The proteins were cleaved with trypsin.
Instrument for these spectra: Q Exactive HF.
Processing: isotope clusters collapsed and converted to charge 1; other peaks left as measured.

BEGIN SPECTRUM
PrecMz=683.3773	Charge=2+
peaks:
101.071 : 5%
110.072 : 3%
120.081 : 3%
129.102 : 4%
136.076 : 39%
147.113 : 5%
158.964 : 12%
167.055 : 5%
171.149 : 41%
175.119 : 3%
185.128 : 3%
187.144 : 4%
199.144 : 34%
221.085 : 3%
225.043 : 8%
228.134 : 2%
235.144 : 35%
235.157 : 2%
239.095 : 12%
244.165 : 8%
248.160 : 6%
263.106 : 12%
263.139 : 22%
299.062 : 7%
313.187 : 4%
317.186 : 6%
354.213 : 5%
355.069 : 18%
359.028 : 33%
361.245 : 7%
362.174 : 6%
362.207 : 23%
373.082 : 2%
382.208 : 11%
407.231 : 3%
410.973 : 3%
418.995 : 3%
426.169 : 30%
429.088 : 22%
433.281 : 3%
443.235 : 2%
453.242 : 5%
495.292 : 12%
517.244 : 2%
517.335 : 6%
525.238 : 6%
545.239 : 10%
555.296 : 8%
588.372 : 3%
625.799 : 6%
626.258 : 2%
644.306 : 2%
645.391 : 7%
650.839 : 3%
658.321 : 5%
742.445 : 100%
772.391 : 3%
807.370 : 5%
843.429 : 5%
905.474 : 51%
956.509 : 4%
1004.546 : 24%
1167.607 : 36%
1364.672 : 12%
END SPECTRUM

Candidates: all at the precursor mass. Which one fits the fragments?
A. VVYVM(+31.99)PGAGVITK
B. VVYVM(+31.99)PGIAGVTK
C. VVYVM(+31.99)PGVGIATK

Candidate A: VVYVM(+31.99)PGAGVITK. Matches among the b and y ions: 13 for A, 11 for B and 11 for C.

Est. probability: 90%
Peak identities: 129.102 y(1)-H2O; 136.076 Y immonium; 147.113 y(1); 171.149 a(2); 199.144 b(2); 228.134 int AGV; 235.144 int VY-CO; 248.160 y(2); 263.106 int VM(+31.99); 263.139 int VY; 361.245 y(3); 362.207 b(3); 382.208 int PGAGV; 426.169 int YVM(+31.99); 453.242 y(9) 2+; 495.292 int PGAGVI; 517.335 y(5); 525.238 int VYVM(+31.99); 588.372 y(6); 645.391 y(7); 742.445 y(8); 905.474 y(9); 1004.546 y(10); 1167.607 y(11)